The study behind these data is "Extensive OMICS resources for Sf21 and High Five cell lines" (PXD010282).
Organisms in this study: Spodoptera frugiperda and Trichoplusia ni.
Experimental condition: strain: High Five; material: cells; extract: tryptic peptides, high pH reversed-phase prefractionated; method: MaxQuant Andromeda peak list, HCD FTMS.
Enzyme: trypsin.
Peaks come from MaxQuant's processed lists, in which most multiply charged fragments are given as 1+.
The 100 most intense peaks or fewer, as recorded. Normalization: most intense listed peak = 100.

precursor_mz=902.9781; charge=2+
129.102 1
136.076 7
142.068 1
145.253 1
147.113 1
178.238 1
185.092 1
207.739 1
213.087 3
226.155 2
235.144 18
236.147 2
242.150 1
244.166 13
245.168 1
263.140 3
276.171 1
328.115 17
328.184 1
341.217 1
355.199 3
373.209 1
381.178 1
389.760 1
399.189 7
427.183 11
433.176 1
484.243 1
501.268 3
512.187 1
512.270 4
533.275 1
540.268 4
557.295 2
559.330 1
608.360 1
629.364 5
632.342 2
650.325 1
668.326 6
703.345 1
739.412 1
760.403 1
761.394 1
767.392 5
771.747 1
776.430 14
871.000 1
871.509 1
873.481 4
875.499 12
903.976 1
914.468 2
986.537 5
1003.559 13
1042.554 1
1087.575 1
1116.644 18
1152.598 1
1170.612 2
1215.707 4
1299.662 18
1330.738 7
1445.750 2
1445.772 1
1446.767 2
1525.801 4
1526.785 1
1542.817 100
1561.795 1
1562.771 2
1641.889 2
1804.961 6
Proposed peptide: YVPDDVLQVFKQEPK
Est. probability: 99%
Modified residues: none
Calculated mass: 1803.9407 Da
Mass error: +0.5 ppm
Explained intensity: 83%
Cleavages seen: 14 of 14
Species: Trichoplusia ni
Stretches of unproven order: none
Explained peaks:
| m/z | ion |
|---|---|
| 147.113 | y1 |
| 244.166 | y2 |
| 373.209 | y3 |
| 501.268 | y4 |
| 629.364 | y5 |
| 776.430 | y6 |
| 875.499 | y7 |
| 1003.559 | y8 |
| 1116.644 | y9 |
| 1215.707 | y10 |
| 608.360 | y10(2+) |
| 1330.738 | y11 |
| 1445.772 | y12 |
| 1542.817 | y13 |
| 1641.889 | y14 |
| 263.140 | b2 |
| 1561.795 | b13 |
| 129.102 | y1-H2O |
| 226.155 | y2-H2O |
| 355.199 | y3-H2O |
| 484.243 | y4-NH3 |
| 986.537 | y8-NH3 |
| 1525.801 | y13-NH3 |
| 235.144 | a2 |
| 1804.961 | prec |
| 185.092 | int PD-CO |
| 213.087 | int PD |
| 242.150 | int LQ |
| 276.171 | int FK |
| 328.115 | int PDD |
| 328.184 | int DVL |
| 341.217 | int VLQ |
| 427.183 | int VPDD |
| 533.275 | int FKQE |
| 540.268 | int PDDVL |
| 668.326 | int PDDVLQ |
| 136.076 | Imm-Y |
| 236.147 | a2+i |
| 245.168 | y2+i |
| 1446.767 | y12+i |